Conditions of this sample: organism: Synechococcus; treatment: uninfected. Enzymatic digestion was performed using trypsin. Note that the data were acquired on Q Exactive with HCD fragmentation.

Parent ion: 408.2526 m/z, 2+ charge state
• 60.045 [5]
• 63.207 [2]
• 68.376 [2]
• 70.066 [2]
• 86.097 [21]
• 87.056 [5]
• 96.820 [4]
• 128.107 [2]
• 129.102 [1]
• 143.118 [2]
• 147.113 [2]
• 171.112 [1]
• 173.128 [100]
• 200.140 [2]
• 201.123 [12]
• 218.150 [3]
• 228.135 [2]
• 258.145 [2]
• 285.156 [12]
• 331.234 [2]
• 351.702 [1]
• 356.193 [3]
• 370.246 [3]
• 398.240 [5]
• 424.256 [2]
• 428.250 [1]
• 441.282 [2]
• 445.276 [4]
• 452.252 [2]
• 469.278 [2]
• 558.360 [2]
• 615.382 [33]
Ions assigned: y1 +K = 147.113 | y2 +A = 218.150 | y3 +L = 331.234 | y4 +N = 445.276 | y5 +I = 558.360 | y6 +G = 615.382 | b2 +SL = 201.123 | b3 +G = 258.145 | y1-H2O = 129.102 | y2-H2O = 200.140 | y4-NH3 = 428.250 | a1 = 60.045 | a2 = 173.128 | LG-CO internal = 143.118 | LG internal = 171.112 | IN internal = 228.135 | GIN internal = 285.156 | LGIN internal = 398.240 | L/I immonium = 86.097 | N immonium = 87.056
Proposed sequence: SLGINLAK
Conf.: 0.99
Also possible: none found
Formula: C36H66N10O11
Calculated mass: 814.4913 Da
Precursor error: -0.7 ppm
Matched intensity: 89%
Order not fixed by the main ion series: S1-L2